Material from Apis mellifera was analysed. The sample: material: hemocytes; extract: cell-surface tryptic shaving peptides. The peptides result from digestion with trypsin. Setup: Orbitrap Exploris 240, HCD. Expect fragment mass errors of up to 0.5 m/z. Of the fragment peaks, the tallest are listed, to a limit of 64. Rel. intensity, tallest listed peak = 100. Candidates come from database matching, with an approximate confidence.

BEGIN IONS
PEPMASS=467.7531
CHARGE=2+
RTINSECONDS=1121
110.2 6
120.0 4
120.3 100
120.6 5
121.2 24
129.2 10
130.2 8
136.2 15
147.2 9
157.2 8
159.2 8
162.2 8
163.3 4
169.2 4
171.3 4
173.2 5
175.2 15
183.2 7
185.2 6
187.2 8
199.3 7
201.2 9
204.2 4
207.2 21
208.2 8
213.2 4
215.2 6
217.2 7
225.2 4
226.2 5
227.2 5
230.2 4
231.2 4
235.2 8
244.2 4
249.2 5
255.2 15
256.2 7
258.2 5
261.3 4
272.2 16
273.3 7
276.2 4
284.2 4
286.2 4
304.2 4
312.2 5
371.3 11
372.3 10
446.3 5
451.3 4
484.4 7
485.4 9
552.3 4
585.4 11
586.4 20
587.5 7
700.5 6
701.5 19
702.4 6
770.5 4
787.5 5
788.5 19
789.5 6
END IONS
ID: FSDTIVPR
P(correct): 0.99
Theoretical neutral mass: 933.4920 Da; Matched intensity: 24%; Cleavages seen: 7 of 7; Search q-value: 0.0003
Assigned peaks: y1 = 175.2, y2 = 272.2, y3 = 371.3, y4 = 484.4, y5 = 585.4, y6 = 700.5, y7 = 787.5, b2 = 235.2, b4 = 451.3, y1-H2O = 157.2, y2-NH3 = 255.2, y7-NH3 = 770.5, b2-H2O = 217.2, a2 = 207.2